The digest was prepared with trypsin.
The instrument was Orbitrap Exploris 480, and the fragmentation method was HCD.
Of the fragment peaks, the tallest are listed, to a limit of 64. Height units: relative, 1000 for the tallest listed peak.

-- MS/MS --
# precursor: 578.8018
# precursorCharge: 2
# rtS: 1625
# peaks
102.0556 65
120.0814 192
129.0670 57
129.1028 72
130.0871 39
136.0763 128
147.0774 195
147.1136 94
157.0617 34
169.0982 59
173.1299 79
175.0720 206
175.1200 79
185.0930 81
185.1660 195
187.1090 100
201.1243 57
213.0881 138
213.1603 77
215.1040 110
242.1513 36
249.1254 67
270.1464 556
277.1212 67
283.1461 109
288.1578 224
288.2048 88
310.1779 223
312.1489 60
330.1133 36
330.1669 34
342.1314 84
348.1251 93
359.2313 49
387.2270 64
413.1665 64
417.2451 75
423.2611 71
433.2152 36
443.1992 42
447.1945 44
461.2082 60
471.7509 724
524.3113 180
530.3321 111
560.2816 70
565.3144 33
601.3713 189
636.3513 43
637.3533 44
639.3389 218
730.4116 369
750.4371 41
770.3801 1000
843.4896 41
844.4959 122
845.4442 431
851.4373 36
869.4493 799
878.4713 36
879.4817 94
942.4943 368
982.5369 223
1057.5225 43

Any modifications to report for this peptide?
No, none to report.

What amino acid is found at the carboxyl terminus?
Lysine, i.e. K.

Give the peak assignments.
y1 147.1136; y2 310.1779; y3 423.2611; y4 524.3113; y5 639.3389; y6 770.3801; y7 869.4493; y8 982.5369; b2 175.0720; b3 288.1578; b4 387.2270; y1-H2O 129.1028; y1-NH3 130.0871; y7-H2O 851.4373; b2-H2O 157.0617; b3-H2O 270.1464; a2 147.0774; a4 359.2313; SL-CO internal 173.1299; LV-CO internal 185.1660; SL internal 201.1243; LV internal 213.1603; MDT-H2O internal 330.1133; DTL internal 330.1669; MDT internal 348.1251; VMDT internal 447.1945; MDTL internal 461.2082; imm(Y) 136.0763

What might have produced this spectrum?
SSLVMDTLYK 0.99

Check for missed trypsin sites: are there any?
None present.